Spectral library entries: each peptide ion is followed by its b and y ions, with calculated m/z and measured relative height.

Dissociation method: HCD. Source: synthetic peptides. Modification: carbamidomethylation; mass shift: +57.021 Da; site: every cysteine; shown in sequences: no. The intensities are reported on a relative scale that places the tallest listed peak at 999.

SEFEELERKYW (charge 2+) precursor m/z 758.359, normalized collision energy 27
205.097: 164 y1;
217.082: 556 b2;
364.150: 195 b3;
368.160: 337 y2;
447.745: 14 y6^2+;
493.193: 120 b4;
496.255: 77 y3;
512.267: 66 y7^2+;
574.783: 80 b9^2+;
576.788: 161 y8^2+;
622.235: 112 b5;
650.322: 999 y9^2+;
652.357: 279 y4;
656.314: 826 b10^2+;
714.843: 104 y10^2+;
781.399: 302 y5;
864.362: 38 b7;
894.483: 375 y6;
1020.463: 127 b8;
1023.526: 472 y7;
1148.558: 550 b9;
1152.568: 407 y8;
1299.637: 293 y9;
1311.622: 88 b10

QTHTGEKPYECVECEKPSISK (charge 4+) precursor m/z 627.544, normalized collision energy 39
147.113: 481 y1;
230.114: 74 b2;
234.145: 681 y2;
266.160: 97 y5^2+;
347.229: 141 y3;
367.172: 34 b3;
434.261: 142 y4;
468.220: 74 b4;
474.745: 39 y8^2+;
531.314: 999 y5;
539.266: 79 y9^2+;
575.932: 47 y14^3+;
586.273: 77 b10^2+;
654.284: 90 b6;
659.409: 187 y6;
668.815: 71 y11^2+;
733.337: 84 y12^2+;
782.379: 42 b7;
788.451: 65 y7;
814.868: 64 y13^2+;
863.395: 94 y14^2+;
948.482: 125 y8;
1077.525: 148 y9;
1171.538: 40 b10;
1176.593: 42 y10;
1336.624: 48 y11

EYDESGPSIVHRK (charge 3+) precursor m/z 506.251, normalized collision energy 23
147.113: 8 y1;
220.640: 8 y3^2+;
270.174: 16 y4^2+;
293.113: 37 b2;
303.214: 10 y2;
326.716: 5 y5^2+;
370.232: 7 y6^2+;
408.140: 9 b3;
418.759: 99 y7^2+;
440.273: 21 y3;
447.269: 502 y8^2+;
490.785: 999 y9^2+;
537.183: 3 b4;
539.341: 24 y4;
555.307: 316 y10^2+;
612.820: 579 y11^2+;
652.425: 2 y5;
685.820: 3 b12^2+;
694.352: 27 y12^2+;
739.457: 3 y6;
836.510: 2 y7;
893.532: 2 y8;
980.564: 1 y9

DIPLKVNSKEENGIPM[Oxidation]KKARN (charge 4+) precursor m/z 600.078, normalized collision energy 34
133.061: 438 y1;
229.118: 293 b2;
289.162: 41 y2;
308.698: 23 y5^2+;
325.192: 25 y8^3+;
326.171: 57 b3;
360.199: 161 y3;
382.213: 40 y10^3+;
382.216: 40 y6^2+;
430.742: 999 y7^2+;
488.294: 250 y4;
515.795: 131 y9^2+;
572.816: 46 y10^2+;
577.965: 50 y15^3+;
594.642: 84 b16^3+;
610.988: 60 y16^3+;
616.389: 192 y5;
637.338: 53 y11^2+;
637.340: 53 b17^3+;
653.686: 284 y17^3+;
691.381: 116 y18^3+;
701.859: 80 y12^2+;
723.732: 265 y19^3+;
763.424: 48 y6;
860.477: 440 y7;
915.978: 43 y16^2+

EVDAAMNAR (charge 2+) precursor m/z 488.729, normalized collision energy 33
175.119: 239 y1;
229.118: 54 b2;
246.156: 67 y2;
344.145: 19 b3;
360.199: 234 y3;
491.239: 603 y4;
562.277: 807 y5;
633.314: 496 y6;
731.303: 47 b7;
748.341: 999 y7;
847.409: 30 y8

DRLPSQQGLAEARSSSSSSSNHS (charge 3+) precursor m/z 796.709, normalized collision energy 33
243.109: 363 y2;
272.135: 72 b2;
385.219: 64 b3;
441.725: 53 b8^2+;
597.261: 171 y12^2+;
598.307: 42 b11^2+;
711.876: 97 b13^2+;
882.443: 84 b8;
885.940: 79 b17^2+;
929.456: 70 b18^2+;
972.972: 140 b19^2+;
1016.488: 287 b20^2+;
1058.996: 94 y21^2+;
1073.510: 999 b21^2+;
1195.607: 101 b11

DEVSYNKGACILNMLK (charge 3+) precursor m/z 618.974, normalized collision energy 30
147.113: 235 y1;
245.077: 462 b2;
260.197: 164 y2;
344.145: 66 b3;
391.237: 30 y3;
505.280: 62 y4;
510.272: 30 y9^2+;
574.320: 66 y10^2+;
618.364: 999 y5;
631.341: 69 y11^2+;
712.873: 117 y12^2+;
756.389: 524 y13^2+;
805.923: 381 y14^2+;
891.479: 40 y7;
1019.538: 93 y9

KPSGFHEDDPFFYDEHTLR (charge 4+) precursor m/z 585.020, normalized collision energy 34
157.097: 62 b3^2+;
175.119: 548 y1;
226.155: 154 b2;
263.658: 443 y4^2+;
288.203: 322 y2;
327.672: 175 b6^2+;
328.180: 273 y5^2+;
370.208: 24 b4;
385.693: 173 y6^2+;
389.251: 764 y3;
392.193: 230 b7^2+;
442.216: 89 y10^3+;
449.706: 117 b8^2+;
467.225: 376 y7^2+;
507.220: 754 b9^2+;
517.277: 263 b5;
526.310: 732 y4;
540.759: 395 y8^2+;
555.746: 473 b10^2+;
607.601: 63 y14^3+;
614.293: 136 y9^2+;
629.280: 296 b11^2+;
654.336: 171 b6;
655.352: 713 y5;
662.820: 497 y10^2+;
675.631: 34 y16^3+;
702.815: 114 b12^2+;
704.641: 81 y17^3+;
720.333: 49 y11^2+;
736.992: 170 y18^3+;
770.379: 948 y6;
777.847: 52 y12^2+;
783.378: 23 b7;
841.860: 29 b14^2+;
842.368: 54 y13^2+;
898.405: 44 b8;
910.897: 74 y14^2+;
933.442: 999 y7;
1013.432: 138 b9;
1080.511: 623 y8;
1227.579: 162 y9;
1257.553: 34 b11;
1324.632: 57 y10

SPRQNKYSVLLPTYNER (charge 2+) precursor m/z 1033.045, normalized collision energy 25
175.119: 999 y1;
341.193: 198 b3;
583.295: 120 b5;
711.390: 151 b6;
779.368: 609 y6;
892.452: 133 y7;
941.003: 993 y15^2+;
989.529: 197 y16^2+;
1005.536: 199 y8;
1173.637: 151 b10;
1191.637: 152 y10;
1286.722: 274 b11;
1482.795: 123 y12;
1890.971: 175 b16

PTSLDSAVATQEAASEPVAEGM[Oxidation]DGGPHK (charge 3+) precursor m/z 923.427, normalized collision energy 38
147.113: 99 y1;
199.108: 394 b2;
284.172: 111 y2;
286.140: 229 b3;
381.224: 383 y3;
399.224: 134 b4;
438.246: 177 y4;
495.267: 999 y5;
507.719: 43 y10^2+;
514.251: 724 b5;
601.283: 338 b6;
605.780: 132 y12^2+;
610.294: 264 y6;
672.320: 636 b7;
771.388: 515 b8;
814.351: 325 y8;
842.425: 362 b9;
1014.431: 400 y10;
1071.532: 88 b11;
1113.499: 103 y11;
1210.552: 454 y12;
1426.627: 70 y14

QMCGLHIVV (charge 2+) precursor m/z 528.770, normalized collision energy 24
118.086: 976 y1;
217.155: 778 y2;
260.106: 274 b2;
330.239: 130 y3;
364.154: 277 b6^2+;
399.221: 371 y7^2+;
420.696: 646 b7^2+;
467.298: 229 y4;
470.231: 856 b8^2+;
637.403: 508 y6;
727.301: 308 b6;
797.434: 999 y7;
840.385: 324 b7

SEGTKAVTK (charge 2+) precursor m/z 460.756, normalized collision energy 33
147.113: 615 y1;
217.082: 500 b2;
248.160: 328 y2;
274.103: 104 b3;
347.229: 105 y3;
352.719: 401 y7^2+;
375.151: 56 b4;
417.240: 155 y8^2+;
418.266: 238 y4;
546.361: 189 y5;
574.283: 128 b6;
647.409: 110 y6;
673.352: 160 b7;
704.430: 999 y7;
774.399: 70 b8;
833.473: 59 y8

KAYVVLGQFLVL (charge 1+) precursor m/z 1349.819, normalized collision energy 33
200.139: 56 b2;
363.203: 181 b3;
462.271: 577 b4;
561.340: 964 b5;
674.424: 999 b6;
676.403: 28 y6;
731.445: 381 b7;
859.504: 754 b8;
1006.572: 842 b9;
1119.656: 734 b10;
1218.724: 563 b11

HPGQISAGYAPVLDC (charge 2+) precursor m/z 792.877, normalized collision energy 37
179.048: 999 y1;
235.119: 347 b2;
294.075: 745 y2;
374.690: 47 b8^2+;
407.159: 217 y3;
420.199: 49 b4;
456.222: 47 b9^2+;
491.741: 39 b10^2+;
506.228: 15 y4;
533.283: 88 b5;
540.267: 34 b11^2+;
603.281: 218 y5;
620.315: 39 b6;
646.343: 11 b13^2+;
674.318: 31 y6;
691.352: 59 b7;
748.374: 222 b8;
911.437: 252 b9;
982.474: 460 b10;
1079.527: 26 b11;
1178.595: 84 b12;
1291.679: 21 b13